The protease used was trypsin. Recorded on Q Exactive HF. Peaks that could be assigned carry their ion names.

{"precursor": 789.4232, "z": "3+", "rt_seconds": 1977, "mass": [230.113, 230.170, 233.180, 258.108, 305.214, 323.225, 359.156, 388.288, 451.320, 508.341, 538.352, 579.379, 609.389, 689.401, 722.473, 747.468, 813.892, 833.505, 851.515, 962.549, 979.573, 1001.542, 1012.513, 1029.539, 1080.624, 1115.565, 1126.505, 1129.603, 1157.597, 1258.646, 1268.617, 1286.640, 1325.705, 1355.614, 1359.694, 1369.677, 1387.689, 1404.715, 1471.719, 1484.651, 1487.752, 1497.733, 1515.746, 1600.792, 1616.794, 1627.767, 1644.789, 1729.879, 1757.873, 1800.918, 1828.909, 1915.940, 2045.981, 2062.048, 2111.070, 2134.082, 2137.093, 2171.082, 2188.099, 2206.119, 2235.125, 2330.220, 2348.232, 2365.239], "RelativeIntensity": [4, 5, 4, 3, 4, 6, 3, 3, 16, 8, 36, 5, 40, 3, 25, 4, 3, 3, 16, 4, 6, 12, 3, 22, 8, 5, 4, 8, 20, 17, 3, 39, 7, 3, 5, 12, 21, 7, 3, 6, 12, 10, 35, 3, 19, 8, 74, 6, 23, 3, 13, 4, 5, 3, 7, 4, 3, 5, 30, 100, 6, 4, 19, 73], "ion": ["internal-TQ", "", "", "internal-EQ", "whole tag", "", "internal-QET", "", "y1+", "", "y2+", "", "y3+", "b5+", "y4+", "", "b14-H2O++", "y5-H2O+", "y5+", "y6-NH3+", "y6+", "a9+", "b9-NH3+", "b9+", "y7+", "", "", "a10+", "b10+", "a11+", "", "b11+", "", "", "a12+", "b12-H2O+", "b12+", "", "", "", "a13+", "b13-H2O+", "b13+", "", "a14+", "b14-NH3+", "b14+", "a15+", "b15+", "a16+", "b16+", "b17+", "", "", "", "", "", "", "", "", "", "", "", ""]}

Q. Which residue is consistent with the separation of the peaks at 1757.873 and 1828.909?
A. The distance between the peaks is 71.036, which fits the residue mass of alanine (A), 71.037.

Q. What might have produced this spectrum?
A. {"[TMTpro]-RGGGGPGGEQETQELASK[TMTpro]": "99%"}

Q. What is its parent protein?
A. Transcriptional regulator protein Pur-beta (Purb, Q68A21), residues 23 to 40; number of other genes with the same peptide: 1.